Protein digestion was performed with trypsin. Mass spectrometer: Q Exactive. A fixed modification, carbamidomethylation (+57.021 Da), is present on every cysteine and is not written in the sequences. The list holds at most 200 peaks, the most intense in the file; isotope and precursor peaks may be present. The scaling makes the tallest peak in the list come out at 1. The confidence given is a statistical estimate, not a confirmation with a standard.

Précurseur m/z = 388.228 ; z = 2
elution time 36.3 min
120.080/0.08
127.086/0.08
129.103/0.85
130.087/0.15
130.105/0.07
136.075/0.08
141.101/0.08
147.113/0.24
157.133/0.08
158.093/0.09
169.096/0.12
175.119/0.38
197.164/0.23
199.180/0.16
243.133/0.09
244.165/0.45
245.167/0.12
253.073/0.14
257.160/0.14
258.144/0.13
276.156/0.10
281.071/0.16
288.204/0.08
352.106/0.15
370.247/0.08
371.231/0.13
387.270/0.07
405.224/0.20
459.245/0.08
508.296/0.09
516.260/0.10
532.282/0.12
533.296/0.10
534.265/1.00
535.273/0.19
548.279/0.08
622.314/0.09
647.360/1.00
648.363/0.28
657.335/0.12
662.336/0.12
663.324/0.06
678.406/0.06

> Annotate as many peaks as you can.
[(147.11, "y1 +K"), (647.36, "y6"), (257.16, "b3 +KGA"), (516.26, "b5 +VC"), (129.10, "y1-H2O"), (130.09, "y1-NH3"), (169.10, "b2-NH3"), (130.11, "y1-H2O isotope"), (648.36, "y6 isotope")]

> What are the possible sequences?
1. KGAVCLK, probability 85%

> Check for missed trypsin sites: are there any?
1: after K1.